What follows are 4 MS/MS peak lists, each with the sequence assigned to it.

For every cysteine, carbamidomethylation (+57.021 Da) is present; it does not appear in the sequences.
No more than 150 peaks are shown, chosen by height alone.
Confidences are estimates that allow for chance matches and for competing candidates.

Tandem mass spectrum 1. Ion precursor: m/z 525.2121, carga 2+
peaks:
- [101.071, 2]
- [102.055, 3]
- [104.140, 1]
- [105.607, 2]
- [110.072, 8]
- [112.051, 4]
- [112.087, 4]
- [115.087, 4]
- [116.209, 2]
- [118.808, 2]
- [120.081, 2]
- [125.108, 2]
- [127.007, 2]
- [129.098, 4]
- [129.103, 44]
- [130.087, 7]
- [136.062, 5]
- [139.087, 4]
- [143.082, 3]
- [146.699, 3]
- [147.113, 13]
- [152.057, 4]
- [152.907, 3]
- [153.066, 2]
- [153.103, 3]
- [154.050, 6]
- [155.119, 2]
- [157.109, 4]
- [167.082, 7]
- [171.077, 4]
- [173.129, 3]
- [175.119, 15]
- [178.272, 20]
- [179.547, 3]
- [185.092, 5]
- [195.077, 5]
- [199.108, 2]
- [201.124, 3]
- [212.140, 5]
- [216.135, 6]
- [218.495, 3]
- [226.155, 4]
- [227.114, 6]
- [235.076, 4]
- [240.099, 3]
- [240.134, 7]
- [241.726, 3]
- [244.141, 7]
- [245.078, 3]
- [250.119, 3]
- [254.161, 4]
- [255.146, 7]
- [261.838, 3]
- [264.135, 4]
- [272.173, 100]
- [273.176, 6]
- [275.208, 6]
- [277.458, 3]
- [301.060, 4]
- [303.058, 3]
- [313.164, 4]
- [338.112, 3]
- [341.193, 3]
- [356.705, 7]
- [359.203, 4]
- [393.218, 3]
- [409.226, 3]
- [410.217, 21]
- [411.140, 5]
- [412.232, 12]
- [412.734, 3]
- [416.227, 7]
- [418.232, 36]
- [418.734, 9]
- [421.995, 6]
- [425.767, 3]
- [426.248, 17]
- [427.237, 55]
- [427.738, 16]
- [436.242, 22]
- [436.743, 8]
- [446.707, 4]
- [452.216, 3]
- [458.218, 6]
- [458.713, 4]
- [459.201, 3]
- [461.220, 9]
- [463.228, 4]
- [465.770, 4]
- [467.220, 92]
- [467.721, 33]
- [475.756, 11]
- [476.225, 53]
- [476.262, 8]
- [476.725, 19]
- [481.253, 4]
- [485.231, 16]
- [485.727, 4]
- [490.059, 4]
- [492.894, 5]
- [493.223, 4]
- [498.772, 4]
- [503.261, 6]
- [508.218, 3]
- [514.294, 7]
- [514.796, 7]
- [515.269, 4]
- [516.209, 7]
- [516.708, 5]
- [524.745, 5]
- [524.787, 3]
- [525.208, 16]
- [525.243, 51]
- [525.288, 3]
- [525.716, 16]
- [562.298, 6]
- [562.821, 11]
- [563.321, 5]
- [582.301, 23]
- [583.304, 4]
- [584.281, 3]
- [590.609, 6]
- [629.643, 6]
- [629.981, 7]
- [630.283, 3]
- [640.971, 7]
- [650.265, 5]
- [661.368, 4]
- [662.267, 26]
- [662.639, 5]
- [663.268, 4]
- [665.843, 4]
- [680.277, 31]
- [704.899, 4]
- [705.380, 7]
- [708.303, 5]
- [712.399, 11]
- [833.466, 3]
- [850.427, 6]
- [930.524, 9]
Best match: SRS[Phospho]LSS[Phospho]PR, 90%; alternatively SRS[Phospho]LS[Phospho]SPR, 5%
Chemical formula: C35H66N14O19P2
Calculated mass: 1048.4104 Da
Explained intensity: 26%
Residues whose order the peaks leave open: S1-R2, L4-S6
Peak annotations (first sequence):
175.119  y1
272.173  y2
244.141  b2
411.140  b3
157.109  y1-18
254.161  y2-18
255.146  y2-17
341.193  y3-98
708.303  y6-98
227.114  b2-17
313.164  b3-98
426.248  b4-98
680.277  b6-98
476.225  prec-98^2
516.209  prec-18^2
525.208  prec^2
112.087  immonium R-17
273.176  y2 iso1
476.725  prec-98^2 iso1
516.708  prec-18^2 iso1
525.716  prec^2 iso1

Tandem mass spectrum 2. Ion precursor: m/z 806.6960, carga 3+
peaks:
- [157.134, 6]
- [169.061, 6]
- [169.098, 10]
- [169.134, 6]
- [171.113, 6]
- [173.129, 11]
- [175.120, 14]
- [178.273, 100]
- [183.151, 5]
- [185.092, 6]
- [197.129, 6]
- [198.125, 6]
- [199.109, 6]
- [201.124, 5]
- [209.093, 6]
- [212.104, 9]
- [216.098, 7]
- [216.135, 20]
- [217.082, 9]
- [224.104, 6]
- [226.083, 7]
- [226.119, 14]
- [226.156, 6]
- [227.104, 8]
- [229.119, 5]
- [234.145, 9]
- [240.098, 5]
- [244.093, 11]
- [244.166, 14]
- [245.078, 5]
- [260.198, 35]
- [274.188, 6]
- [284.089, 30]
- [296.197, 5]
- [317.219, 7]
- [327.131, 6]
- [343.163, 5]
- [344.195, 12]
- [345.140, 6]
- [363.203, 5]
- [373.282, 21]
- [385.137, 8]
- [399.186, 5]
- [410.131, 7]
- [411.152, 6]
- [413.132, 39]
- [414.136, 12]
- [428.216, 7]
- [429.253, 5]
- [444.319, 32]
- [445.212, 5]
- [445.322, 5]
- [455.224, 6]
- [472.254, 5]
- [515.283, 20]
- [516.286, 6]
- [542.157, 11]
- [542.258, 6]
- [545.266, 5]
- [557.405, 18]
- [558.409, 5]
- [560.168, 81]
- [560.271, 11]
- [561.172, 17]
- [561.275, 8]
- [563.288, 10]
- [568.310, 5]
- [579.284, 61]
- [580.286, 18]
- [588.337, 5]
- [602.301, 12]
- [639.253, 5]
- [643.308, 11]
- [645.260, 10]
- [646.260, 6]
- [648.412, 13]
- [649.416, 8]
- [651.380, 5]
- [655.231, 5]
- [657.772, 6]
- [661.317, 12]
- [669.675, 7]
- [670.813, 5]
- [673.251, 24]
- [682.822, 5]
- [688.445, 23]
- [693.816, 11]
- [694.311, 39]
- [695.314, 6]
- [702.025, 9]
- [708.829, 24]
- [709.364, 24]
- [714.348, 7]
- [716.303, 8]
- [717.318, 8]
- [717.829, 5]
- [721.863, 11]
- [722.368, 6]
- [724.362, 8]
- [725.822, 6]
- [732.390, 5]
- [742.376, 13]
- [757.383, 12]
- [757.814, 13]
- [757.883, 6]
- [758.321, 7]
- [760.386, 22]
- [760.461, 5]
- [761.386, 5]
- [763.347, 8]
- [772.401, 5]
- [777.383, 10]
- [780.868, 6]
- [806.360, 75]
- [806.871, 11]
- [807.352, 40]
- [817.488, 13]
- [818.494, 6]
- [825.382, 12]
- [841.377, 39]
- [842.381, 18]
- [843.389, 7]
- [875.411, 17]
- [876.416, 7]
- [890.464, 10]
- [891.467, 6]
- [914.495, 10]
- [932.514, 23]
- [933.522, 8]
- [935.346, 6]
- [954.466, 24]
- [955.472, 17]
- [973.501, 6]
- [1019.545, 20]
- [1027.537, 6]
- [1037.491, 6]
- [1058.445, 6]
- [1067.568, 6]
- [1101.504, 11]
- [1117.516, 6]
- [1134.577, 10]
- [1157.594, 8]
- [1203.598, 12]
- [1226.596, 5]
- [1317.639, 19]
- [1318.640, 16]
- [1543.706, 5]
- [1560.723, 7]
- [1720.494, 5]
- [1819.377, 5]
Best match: SKQSETVDQNS[Phospho]DSDEMLAILK, 98%
Chemical formula: C95H161N26O43PS
Calculated mass: 2417.0669 Da
Explained intensity: 26%
Residues whose order the peaks leave open: S1-K2, S4-E5, Q9-N10, L20-K21
Peak annotations:
260.198  y2
373.282  y3
444.319  y4
557.405  y5
688.445  y6
817.488  y7
932.514  y8
1019.545  y9
1134.577  y10
216.135  b2
344.195  b3
560.271  b5
661.317  b6
760.386  b7
875.411  b8
1117.516  b10
1203.598  y11-98
602.301  y11-98^2
1317.639  y12-98
1560.723  y14-98
780.868  y14-98^2
198.125  b2-18
199.109  b2-17
542.258  b5-18
643.308  b6-18
742.376  b7-18
732.390  a7
327.131  internal QSE-18
343.163  internal VDQ
345.140  internal QSE
429.253  internal MLAI
445.212  internal EMLA
445.322  y4 iso1
558.409  y5 iso1
561.275  b5 iso1
761.386  b7 iso1
818.494  y7 iso1
876.416  b8 iso1
933.522  y8 iso1
1318.640  y12-98 iso1

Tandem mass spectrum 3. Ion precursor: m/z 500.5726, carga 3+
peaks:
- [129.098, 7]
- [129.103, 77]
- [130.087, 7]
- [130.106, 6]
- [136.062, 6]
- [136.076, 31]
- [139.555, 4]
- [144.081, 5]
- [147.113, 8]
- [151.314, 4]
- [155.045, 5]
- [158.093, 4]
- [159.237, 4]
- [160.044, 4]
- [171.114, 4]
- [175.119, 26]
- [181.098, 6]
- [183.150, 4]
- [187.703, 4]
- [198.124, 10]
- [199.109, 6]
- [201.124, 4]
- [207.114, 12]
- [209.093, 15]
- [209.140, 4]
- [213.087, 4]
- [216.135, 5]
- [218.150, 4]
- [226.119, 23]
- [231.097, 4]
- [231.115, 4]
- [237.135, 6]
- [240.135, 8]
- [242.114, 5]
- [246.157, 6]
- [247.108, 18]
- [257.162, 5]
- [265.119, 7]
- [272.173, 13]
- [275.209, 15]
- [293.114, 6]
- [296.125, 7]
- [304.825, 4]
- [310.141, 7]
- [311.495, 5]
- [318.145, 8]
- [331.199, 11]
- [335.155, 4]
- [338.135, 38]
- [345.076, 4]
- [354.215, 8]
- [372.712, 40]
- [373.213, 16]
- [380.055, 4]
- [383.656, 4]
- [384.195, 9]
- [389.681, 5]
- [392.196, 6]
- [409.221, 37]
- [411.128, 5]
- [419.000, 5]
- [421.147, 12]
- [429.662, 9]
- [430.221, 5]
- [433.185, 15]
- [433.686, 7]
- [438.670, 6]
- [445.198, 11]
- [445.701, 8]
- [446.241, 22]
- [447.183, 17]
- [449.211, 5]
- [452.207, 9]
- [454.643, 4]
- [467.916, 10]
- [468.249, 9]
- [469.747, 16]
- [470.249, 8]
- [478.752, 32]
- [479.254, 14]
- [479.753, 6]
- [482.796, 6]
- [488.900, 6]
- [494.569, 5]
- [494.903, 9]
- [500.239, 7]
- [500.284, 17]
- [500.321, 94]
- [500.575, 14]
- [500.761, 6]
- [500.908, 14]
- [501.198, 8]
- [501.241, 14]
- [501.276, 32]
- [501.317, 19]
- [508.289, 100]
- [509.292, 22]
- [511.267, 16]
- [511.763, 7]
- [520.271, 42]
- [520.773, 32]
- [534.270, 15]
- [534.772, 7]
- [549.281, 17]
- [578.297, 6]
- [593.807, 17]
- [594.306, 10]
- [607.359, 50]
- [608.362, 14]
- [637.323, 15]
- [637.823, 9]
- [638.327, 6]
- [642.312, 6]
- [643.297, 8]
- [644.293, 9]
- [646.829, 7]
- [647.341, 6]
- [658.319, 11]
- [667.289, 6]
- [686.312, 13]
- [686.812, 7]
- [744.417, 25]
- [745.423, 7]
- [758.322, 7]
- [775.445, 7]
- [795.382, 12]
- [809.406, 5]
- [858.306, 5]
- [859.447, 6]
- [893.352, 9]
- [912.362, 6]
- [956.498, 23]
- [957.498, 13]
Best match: KSFT[Phospho]PDHVVYAR, 99%
Chemical formula: C65H99N18O21P
Calculated mass: 1498.6970 Da
Explained intensity: 50%
Residues whose order the peaks leave open: F3-T4
Peak annotations:
175.119  y1
246.157  y2
409.221  y3
508.289  y4
607.359  y5
744.417  y6
372.712  y6^2
859.447  y7
430.221  y7^2
956.498  y8
478.752  y8^2
686.312  y11^2
216.135  b2
893.352  b7
447.183  b7^2
158.093  y1-17
392.196  y3-17
469.747  y8-18^2
520.271  y9-98^2
593.807  y10-98^2
637.323  y11-98^2
198.124  b2-18
199.109  b2-17
446.241  b4-98
658.319  b6-98
795.382  b7-98
438.670  b7-17^2
467.916  prec-98^3
494.569  prec-18^3
494.903  prec-17^3
500.575  prec^3
209.140  internal HV-28
213.087  internal PD
237.135  internal HV
449.211  internal PDHV
136.076  immonium Y
373.213  y6^2 iso1
468.249  prec-98^3 iso1
470.249  y8-18^2 iso1
479.254  y8^2 iso1
479.753  y8^2 iso2
500.908  prec^3 iso1
501.241  prec^3 iso2
509.292  y4 iso1
520.773  y9-98^2 iso1
594.306  y10-98^2 iso1
608.362  y5 iso1
637.823  y11-98^2 iso1
638.327  y11-98^2 iso2
686.812  y11^2 iso1
745.423  y6 iso1
957.498  y8 iso1

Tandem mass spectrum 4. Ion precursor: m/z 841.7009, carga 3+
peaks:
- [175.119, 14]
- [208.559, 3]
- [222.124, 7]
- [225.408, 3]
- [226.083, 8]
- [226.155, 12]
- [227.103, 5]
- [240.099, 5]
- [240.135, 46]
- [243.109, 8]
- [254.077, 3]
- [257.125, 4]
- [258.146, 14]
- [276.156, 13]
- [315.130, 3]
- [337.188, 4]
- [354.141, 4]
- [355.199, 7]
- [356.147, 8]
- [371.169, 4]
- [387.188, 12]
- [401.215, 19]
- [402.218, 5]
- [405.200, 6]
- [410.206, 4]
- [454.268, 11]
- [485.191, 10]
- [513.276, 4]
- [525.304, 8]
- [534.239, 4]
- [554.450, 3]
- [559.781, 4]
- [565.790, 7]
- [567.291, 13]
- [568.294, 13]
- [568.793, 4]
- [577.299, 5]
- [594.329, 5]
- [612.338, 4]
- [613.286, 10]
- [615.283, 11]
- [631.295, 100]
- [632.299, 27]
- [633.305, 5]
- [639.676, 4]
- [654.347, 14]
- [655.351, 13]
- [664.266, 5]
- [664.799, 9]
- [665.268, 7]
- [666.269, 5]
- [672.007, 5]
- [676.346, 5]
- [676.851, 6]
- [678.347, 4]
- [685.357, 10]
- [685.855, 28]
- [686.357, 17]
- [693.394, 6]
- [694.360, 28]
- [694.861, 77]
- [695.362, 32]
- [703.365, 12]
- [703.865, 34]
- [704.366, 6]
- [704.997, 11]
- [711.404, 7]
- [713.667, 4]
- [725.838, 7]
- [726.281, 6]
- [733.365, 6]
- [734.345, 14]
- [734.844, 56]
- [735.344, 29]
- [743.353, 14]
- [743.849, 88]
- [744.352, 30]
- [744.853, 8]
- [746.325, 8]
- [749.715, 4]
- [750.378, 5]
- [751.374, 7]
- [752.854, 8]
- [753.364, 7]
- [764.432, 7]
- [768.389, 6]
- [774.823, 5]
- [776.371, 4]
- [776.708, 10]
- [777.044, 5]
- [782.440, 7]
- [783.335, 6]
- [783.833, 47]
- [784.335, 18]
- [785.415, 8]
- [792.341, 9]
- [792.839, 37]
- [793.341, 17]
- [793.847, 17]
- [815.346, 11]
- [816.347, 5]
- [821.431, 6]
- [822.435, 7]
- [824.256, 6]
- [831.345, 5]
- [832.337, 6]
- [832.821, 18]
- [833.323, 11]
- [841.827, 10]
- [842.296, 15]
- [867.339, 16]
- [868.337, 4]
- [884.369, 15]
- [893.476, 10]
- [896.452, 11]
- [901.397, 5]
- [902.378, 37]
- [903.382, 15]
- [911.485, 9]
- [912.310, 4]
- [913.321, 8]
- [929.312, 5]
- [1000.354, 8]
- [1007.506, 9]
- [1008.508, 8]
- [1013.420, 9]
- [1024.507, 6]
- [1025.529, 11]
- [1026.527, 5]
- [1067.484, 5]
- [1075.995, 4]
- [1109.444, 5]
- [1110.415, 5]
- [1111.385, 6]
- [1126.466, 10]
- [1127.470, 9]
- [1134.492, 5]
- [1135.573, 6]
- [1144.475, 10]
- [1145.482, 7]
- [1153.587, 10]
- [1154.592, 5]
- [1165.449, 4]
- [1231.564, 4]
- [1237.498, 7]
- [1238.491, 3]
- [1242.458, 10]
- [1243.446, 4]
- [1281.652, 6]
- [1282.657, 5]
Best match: EKPKEVAENQQNQSS[Phospho]DPEEEK, 95%
Chemical formula: C99H160N29O46P
Calculated mass: 2522.0810 Da
Explained intensity: 31%
Residues whose order the peaks leave open: E1-K2, K4-E5, N12-Q13, E20-K21
Peak annotations:
276.156  y2
405.200  y3
534.239  y4
631.295  y5
746.325  y6
913.321  y7
1000.354  y8
1242.458  y10
258.146  b2
355.199  b3
612.338  b5
711.404  b6
782.440  b7
911.485  b8
1025.529  b9
1153.587  b10
577.299  b10^2
1281.652  b11
387.188  y3-18
613.286  y5-18
815.346  y7-98
902.378  y8-98
1111.385  y9-17
1144.475  y10-98
240.135  b2-18
337.188  b3-18
594.329  b5-18
693.394  b6-18
764.432  b7-18
893.476  b8-18
1135.573  b10-18
315.130  internal AEN
356.147  internal PEE
371.169  internal NQQ
454.268  internal PKEV
485.191  internal PEEE
525.304  internal PKEVA
654.347  internal PKEVAE
632.299  y5 iso1
633.305  y5 iso2
816.347  y7-98 iso1
903.382  y8-98 iso1
1026.527  b9 iso1
1145.482  y10-98 iso1
1154.592  b10 iso1
1243.446  y10 iso1
1282.657  b11 iso1

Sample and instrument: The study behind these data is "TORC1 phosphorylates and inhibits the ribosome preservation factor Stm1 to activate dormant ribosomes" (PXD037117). The study covers Saccharomyces cerevisiae and Homo sapiens. The measurements were made on Orbitrap Fusion Lumos.